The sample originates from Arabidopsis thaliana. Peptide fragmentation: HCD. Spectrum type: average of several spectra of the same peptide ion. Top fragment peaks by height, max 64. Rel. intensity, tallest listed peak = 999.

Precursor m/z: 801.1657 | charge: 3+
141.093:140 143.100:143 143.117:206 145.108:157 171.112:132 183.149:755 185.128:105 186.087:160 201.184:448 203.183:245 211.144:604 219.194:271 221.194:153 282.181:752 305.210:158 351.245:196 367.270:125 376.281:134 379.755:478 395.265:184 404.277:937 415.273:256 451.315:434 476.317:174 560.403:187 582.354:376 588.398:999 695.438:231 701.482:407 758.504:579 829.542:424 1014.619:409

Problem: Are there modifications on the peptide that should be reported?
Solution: Yes. Modification(s): an iTRAQ 8-plex tag on the N-terminus and an iTRAQ 8-plex tag on K19.

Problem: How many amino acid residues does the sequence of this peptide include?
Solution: Its length is 19 residues.

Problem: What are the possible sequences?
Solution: [iTRAQ8plex]-VAILGAAGGIGQPLALLMK[iTRAQ8plex] (prob. 99%)

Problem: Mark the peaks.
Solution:
ion	m/z
LG-CO internal	143.117
LG internal	171.112
PL-CO internal	183.149
AI internal	185.128
GQ internal	186.087
PL internal	211.144
PLA internal	282.181
tag ion	305.210
a1	376.281
PLAL internal	395.265
b1	404.277
y1	451.315
a3	560.403
y2	582.354
b3	588.398
y3	695.438
b4	701.482
b5	758.504
b6	829.542
b9	1014.619

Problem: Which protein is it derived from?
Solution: Malate dehydrogenase 1, mitochondrial (At1g53240, Q9ZP06), residues 32 to 50.

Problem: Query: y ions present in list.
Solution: y1, y2 and y3.

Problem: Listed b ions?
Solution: b1, b3, b4, b5, b6 and b9.